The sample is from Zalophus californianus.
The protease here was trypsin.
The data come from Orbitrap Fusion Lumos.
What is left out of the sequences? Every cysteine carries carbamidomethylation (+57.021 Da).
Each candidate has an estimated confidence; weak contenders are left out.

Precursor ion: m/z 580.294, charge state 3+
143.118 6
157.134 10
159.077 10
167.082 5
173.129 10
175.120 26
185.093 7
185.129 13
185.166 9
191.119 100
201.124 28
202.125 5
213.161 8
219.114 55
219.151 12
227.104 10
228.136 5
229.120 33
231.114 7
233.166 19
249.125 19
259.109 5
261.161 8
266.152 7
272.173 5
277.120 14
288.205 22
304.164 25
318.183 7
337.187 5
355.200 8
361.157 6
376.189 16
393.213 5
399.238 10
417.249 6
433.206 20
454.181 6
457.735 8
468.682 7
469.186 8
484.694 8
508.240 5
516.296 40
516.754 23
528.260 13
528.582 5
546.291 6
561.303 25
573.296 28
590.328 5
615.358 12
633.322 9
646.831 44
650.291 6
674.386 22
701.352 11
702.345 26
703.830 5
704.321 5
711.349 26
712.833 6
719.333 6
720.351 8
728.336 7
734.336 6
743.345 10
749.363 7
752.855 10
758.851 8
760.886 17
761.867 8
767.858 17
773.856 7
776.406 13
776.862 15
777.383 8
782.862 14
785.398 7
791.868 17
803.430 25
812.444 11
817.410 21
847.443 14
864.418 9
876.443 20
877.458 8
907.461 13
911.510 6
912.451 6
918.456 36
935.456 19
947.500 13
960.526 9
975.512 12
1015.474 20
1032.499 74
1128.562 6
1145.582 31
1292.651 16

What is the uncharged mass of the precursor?
1737.860 Da, obtained as 3 × (m/z − 1.00728).

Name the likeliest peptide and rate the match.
{"AFVEFLNDEIKEER": "99%"}

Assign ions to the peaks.
175.12	y1
304.16	y2
433.21	y3
561.30	y4
674.39	y5
803.43	y6
918.46	y7
1032.50	y8
516.75	y8^2+
1145.58	y9
573.30	y9^2+
1292.65	y10
646.83	y10^2+
711.35	y11^2+
760.89	y12^2+
219.11	b2
318.18	b3
393.21	y6-H2O^2+
1015.47	y8-NH3
508.24	y8-NH3^2+
1128.56	y9-NH3
702.35	y11-H2O^2+
191.12	a2
201.12	internal VE-CO
228.14	internal LN
229.12	internal VE
233.17	internal FL-CO
249.13	internal EF-CO
259.11	internal EF-H2O
261.16	internal FL
277.12	internal EF
376.19	internal FVE

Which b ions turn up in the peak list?
b2 and b3.

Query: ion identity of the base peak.
The peak at m/z 191.119 belongs to a2, i.e. the first 2 residues (AF), charge 1+, minus CO.

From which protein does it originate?
Complement component 1 Q subcomponent-binding protein, mitochondrial (LOC113908288, A0A6J2AZV3), residues 72 to 85.

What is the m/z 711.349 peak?
The peak at m/z 711.349 comes from y11^2+, that is, the last 11 residues (EFLNDEIKEER), charge 2+.